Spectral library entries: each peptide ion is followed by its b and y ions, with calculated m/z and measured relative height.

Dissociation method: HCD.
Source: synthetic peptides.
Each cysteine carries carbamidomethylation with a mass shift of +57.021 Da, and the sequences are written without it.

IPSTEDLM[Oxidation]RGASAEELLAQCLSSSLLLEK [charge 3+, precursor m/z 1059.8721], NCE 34
147.11[1.000] = y1
276.16[0.486] = y2
298.18[0.312] = b3
389.24[0.872] = y3
502.32[0.550] = y4
702.44[0.337] = y6
789.47[0.371] = y7
876.50[0.825] = y8
989.59[0.450] = y9

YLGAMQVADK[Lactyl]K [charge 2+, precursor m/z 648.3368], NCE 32
147.11[0.255] = y1
277.15[0.400] = b2
334.18[0.413] = b3
347.23[0.583] = y2
405.21[0.117] = b4
446.23[0.009] = y7++
462.26[0.218] = y3
481.75[0.014] = y8++
510.26[0.010] = y9++
533.29[0.326] = y4
566.81[0.089] = y10++
632.36[0.372] = y5
664.31[0.029] = b6
760.42[0.141] = y6
763.38[0.020] = b7
834.42[0.025] = b8
891.46[0.256] = y7
949.44[0.009] = b9
962.50[0.094] = y8
1019.52[1.000] = y9
1132.60[0.100] = y10

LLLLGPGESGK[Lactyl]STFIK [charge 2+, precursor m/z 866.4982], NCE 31
147.11[0.212] = y1
227.18[1.000] = b2
260.20[0.066] = y2
340.26[0.518] = b3
407.27[0.045] = y3
508.31[0.030] = y4
510.36[0.007] = b5
595.34[0.046] = y5
611.82[0.408] = y11++
640.33[0.179] = y12++
696.87[0.028] = y13++
753.41[0.092] = y14++
793.48[0.007] = b8
795.46[0.040] = y6
852.48[0.064] = y7
939.51[0.137] = y8
1068.56[0.015] = y9
1125.58[0.106] = y10
1137.65[0.009] = b11
1222.63[0.281] = y11
1279.65[0.407] = y12
1392.74[0.160] = y13
1505.82[0.004] = y14

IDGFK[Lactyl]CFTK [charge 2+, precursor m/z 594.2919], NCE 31
147.11[1.000] = y1
229.12[0.855] = b2
248.16[0.574] = y2
286.14[0.519] = b3
378.19[0.095] = y5++
395.23[0.564] = y3
470.72[0.033] = b7++
480.24[0.120] = y7++
555.26[0.055] = y4
633.32[0.157] = b5
959.47[0.106] = y7
1041.47[0.030] = b8
1074.49[0.030] = y8

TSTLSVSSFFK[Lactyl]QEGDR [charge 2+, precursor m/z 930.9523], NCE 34
175.12[1.000] = y1
347.17[0.111] = y3
804.38[0.203] = y6
951.45[0.224] = y7
1098.52[0.773] = y8
1185.55[0.434] = y9
1272.59[0.842] = y10
1371.65[0.236] = y11
1458.69[0.376] = y12

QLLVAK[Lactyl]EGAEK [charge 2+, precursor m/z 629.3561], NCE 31
147.11[0.207] = y1
242.15[0.428] = b2
276.16[0.158] = y2
347.19[0.076] = y3
355.23[0.302] = b3
404.21[0.233] = y4
452.24[0.019] = y8++
454.30[0.020] = b4
533.26[0.149] = y5
733.37[0.241] = y6
804.41[1.000] = y7
903.48[0.506] = y8
1016.56[0.556] = y9
1129.65[0.017] = y10